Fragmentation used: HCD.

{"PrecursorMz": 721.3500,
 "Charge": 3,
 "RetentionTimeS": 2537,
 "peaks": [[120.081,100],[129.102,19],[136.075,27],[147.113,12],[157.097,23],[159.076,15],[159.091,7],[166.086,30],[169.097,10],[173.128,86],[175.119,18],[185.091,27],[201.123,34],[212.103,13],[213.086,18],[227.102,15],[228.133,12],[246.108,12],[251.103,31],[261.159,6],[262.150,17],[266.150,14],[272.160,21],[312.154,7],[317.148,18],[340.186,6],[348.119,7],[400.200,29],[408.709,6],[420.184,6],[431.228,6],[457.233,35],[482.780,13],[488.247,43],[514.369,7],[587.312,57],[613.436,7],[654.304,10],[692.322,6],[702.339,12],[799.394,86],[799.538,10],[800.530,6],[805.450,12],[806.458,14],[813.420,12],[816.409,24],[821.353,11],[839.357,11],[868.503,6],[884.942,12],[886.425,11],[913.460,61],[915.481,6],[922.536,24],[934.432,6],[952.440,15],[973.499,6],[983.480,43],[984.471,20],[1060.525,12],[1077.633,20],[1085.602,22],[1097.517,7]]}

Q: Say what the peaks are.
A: 175.119 y1 +R | 262.150 y2 +S | 488.247 y4 +PE | 587.312 y5 +V | 702.339 y6 +D | 799.394 y7 +P | 400.200 y7++ | 886.425 y8 +S | 983.480 y9 +P | 1097.517 y10 +N | 159.076 b2 +TG | 272.160 b3 +L | 692.322 b7 | 839.357 b8 +M(ox) | 952.440 b9 +I | 821.353 b8-H2O | 934.432 b9-H2O | 312.154 internal PDV | 120.081 imm. F

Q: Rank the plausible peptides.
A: TGLSDAFM(ox)ILNPSPDVPESR 99%

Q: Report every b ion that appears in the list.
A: b2, b3, b7, b8 and b9.

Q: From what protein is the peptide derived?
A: Plexin domain-containing protein 1 (PLXDC1, Q8IUK5), residues 254 to 273.